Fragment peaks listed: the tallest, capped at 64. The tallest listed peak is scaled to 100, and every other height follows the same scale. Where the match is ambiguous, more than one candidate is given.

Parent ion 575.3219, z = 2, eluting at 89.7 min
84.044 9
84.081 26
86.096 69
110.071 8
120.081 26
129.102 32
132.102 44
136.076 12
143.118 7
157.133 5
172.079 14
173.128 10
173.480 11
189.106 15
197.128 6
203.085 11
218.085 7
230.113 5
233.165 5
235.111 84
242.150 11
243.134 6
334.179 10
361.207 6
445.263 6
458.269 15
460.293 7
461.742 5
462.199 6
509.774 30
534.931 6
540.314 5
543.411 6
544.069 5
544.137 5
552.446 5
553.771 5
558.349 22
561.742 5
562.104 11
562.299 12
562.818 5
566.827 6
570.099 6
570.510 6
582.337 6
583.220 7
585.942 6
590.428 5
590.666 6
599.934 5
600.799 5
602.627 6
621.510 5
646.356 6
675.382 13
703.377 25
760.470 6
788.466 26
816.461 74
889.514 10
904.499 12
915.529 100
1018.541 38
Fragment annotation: 132.102 -> y1 +I; 235.111 -> y2 +C; 334.179 -> y3 +V; 460.293 -> b4; 646.356 -> b6 +DA; 703.377 -> b7 +G; 816.461 -> b8 +L; 915.529 -> b9 +V; 458.269 -> b9++; 1018.541 -> b10 +C; 509.774 -> b10++; 675.382 -> a7; 788.466 -> a8; 203.085 -> VC internal; 242.150 -> AGL internal; 84.081 -> imm. K-NH3; 86.096 -> imm. L/I; 120.081 -> imm. F
Rank 1: KLFADAGLVCI
How sure: almost certain
Modified residues: none; Monoisotopic mass: 1148.6264 Da; Precursor error: +2.5 ppm; Share of listed intensity explained: 63%; Bonds covered: 6 of 10; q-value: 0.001; Measured neutral mass: 1148.629 Da

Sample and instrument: The sample is from Homo sapiens. Sample conditions: run type: fraction series; strain: SK-N-MC expressing HLA-A*02:01; material: cells; health: Ewing sarcoma; treatment: interferon gamma; dose: 100 IU/mL; time: 24 h; extract: HLA class I peptides (bb7.2 immunoprecipitation); fraction: 4. Protease treatment was omitted before the peptides were measured. Instrument and fragmentation method: Orbitrap Fusion, HCD.